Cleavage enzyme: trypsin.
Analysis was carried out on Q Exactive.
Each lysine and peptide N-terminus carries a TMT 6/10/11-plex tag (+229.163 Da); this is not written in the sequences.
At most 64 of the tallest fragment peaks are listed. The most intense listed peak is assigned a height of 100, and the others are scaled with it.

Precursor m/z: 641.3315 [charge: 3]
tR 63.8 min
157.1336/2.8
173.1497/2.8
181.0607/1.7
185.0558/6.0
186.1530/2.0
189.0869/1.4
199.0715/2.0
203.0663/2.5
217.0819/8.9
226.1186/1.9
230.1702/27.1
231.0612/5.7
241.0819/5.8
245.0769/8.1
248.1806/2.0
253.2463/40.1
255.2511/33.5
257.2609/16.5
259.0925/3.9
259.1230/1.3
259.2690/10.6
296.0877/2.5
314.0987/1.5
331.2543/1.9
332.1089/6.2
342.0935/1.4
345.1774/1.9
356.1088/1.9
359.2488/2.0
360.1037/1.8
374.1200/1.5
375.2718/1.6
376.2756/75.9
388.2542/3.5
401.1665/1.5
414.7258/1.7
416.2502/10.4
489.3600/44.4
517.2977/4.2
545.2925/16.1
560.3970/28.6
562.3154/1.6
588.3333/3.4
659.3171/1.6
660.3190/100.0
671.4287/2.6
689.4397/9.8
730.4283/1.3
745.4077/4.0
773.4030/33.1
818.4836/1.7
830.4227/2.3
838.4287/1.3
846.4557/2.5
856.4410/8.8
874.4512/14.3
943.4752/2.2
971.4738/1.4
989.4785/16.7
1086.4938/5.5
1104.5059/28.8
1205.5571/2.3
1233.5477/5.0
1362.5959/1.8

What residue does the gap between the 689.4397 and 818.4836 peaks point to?
The spacing comes out at 129.0439. That corresponds to glutamate (E), residue mass 129.0426.

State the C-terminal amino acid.
Lysine, symbol K.

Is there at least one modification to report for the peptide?
No, nothing to report.

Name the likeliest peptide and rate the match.
1. WEDLTDDEEAIK, 0.99

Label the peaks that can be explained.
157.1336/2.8 n/a
173.1497/2.8 n/a
181.0607/1.7 n/a
185.0558/6.0 n/a
186.1530/2.0 n/a
189.0869/1.4 TD-CO internal
199.0715/2.0 TD-H2O internal
203.0663/2.5 DD-CO internal
217.0819/8.9 TD internal
226.1186/1.9 n/a
230.1702/27.1 whole tag
231.0612/5.7 DD internal
241.0819/5.8 EE-H2O internal
245.0769/8.1 ED internal
248.1806/2.0 n/a
253.2463/40.1 n/a
255.2511/33.5 n/a
257.2609/16.5 n/a
259.0925/3.9 EE internal
259.1230/1.3 n/a
259.2690/10.6 n/a
296.0877/2.5 n/a
314.0987/1.5 TDD-H2O internal
331.2543/1.9 n/a
332.1089/6.2 TDD internal
342.0935/1.4 DDE-H2O internal
345.1774/1.9 n/a
356.1088/1.9 DEE-H2O internal
359.2488/2.0 y1-NH3
360.1037/1.8 DDE internal
374.1200/1.5 DEE internal
375.2718/1.6 n/a
376.2756/75.9 y1
388.2542/3.5 a1
401.1665/1.5 n/a
414.7258/1.7 n/a
416.2502/10.4 b1
489.3600/44.4 y2
517.2977/4.2 a2
545.2925/16.1 b2
560.3970/28.6 y3
562.3154/1.6 n/a
588.3333/3.4 n/a
659.3171/1.6 n/a
660.3190/100.0 b3
671.4287/2.6 y4-H2O
689.4397/9.8 y4
730.4283/1.3 n/a
745.4077/4.0 a4
773.4030/33.1 b4
818.4836/1.7 y5
830.4227/2.3 n/a
838.4287/1.3 n/a
846.4557/2.5 a5
856.4410/8.8 b5-H2O
874.4512/14.3 b5
943.4752/2.2 n/a
971.4738/1.4 b6-H2O
989.4785/16.7 b6
1086.4938/5.5 b7-H2O
1104.5059/28.8 b7
1205.5571/2.3 a8
1233.5477/5.0 b8
1362.5959/1.8 b9

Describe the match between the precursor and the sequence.
m/z (calc) = 641.3314; error = +0.2 ppm.